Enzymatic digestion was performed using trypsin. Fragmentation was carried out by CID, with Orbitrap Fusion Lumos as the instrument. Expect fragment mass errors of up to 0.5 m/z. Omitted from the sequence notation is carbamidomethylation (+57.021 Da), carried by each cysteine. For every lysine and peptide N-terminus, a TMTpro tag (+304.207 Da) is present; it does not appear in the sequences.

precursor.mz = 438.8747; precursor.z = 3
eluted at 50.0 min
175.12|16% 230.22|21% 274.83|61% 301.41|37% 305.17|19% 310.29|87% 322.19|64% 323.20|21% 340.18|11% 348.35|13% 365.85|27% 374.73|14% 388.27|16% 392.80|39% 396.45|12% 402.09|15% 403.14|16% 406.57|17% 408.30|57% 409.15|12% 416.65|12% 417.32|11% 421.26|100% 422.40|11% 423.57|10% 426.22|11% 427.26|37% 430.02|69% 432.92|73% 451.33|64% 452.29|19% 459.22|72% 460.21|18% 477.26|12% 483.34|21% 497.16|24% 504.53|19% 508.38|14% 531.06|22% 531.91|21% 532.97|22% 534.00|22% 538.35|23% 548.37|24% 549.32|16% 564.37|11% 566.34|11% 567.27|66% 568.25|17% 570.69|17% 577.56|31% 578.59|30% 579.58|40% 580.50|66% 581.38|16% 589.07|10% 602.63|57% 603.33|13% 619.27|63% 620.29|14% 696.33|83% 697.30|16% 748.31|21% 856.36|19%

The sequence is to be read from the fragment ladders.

The neutral mass calculated from the precursor m/z 438.8747 and charge 3+ is 1313.602 Da.

We read the y series from the C-terminus, starting from water plus a proton (19.018):
y1 175.12: +156.10 = R
y2 322.19: +147.07 = F
y3 459.22: +137.03 = H
y4 619.27: +160.05 = C(+57.02)
y5 748.31: +129.04 = E
Gap from the last y ion to MH+: 566.30 = a gap (could be D + F, or D + M(+15.99), or M + M, or V + Y, after taking off the terminal +304.21, in either order)

Reading the b ions from the N-terminus, with a proton (1.007) as the start:
b2 567.27: +566.26 = a gap (could be D + F, or D + M(+15.99), or M + M, or V + Y, after taking off the terminal +304.21, in either order)
b3 696.33: +129.06 = E
b4 856.36: +160.03 = C(+57.02)
Beyond the last b ion, up to the whole peptide (MH+, less water): 440.24 = a gap, left open

Reading, N- to C-terminus: [gap 566.26]ECHFR (unresolved stretches are given as masses).

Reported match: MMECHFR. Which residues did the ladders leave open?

[+304.2071]-MM weighs 566.288, for the gap of 566.26.
Its calculated mass is 1313.600 Da, and the precursor gives 1313.602.

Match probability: 98%
Labelled peaks:
y1: 175.12
y2: 322.19
y3: 459.22
y3²⁺: 230.22
y4: 619.27
y4²⁺: 310.29
y5: 748.31
y5²⁺: 374.73
b2: 567.27
b3: 696.33
b4: 856.36
b5²⁺: 497.16
b6²⁺: 570.69
y2-NH3: 305.17
a1: 408.30
precursor-H2O³⁺: 432.92
y3 isotope: 460.21
b2 isotope: 568.25
y4 isotope: 620.29
b3 isotope: 697.30